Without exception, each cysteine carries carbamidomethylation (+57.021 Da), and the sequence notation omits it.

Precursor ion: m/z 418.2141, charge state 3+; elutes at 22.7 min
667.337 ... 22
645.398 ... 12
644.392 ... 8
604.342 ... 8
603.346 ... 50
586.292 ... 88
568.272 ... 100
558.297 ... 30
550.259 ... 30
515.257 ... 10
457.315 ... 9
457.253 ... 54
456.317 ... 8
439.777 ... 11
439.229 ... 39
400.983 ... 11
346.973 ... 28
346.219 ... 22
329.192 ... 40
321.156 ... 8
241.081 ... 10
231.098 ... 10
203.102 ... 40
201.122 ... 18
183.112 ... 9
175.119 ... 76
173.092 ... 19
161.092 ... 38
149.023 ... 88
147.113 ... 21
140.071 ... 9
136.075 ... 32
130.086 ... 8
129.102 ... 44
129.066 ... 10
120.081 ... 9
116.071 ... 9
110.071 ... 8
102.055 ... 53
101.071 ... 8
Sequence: RTAQEVETYR [99%]
Molecular formula: C52H85N17O19
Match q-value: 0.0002
Neutral mass: 1251.620 Da
Order taken from the database: R1-A3, T8-Y9
Annotated peaks:
101.071 immonium Q
102.055 immonium E
136.075 immonium Y
173.092 TA internal
175.119 y1+
203.102 ET-CO internal
231.098 ET internal
321.156 y2-NH3+
329.192 b3+
439.229 y3+
457.253 b4+
550.259 y4-H2O+
558.297 a5+
568.272 y4+
586.292 b5+
667.337 y5+

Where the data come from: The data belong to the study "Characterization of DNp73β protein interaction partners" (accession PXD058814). Sample from Homo sapiens. Sample details: strain: Saos-2; material: cells; genotype: adenoviral overexpression of DNp73beta; extract: co-immunoprecipitate. Proteins were subjected to digestion with trypsin. Run on Q Exactive HF, fragmented with HCD.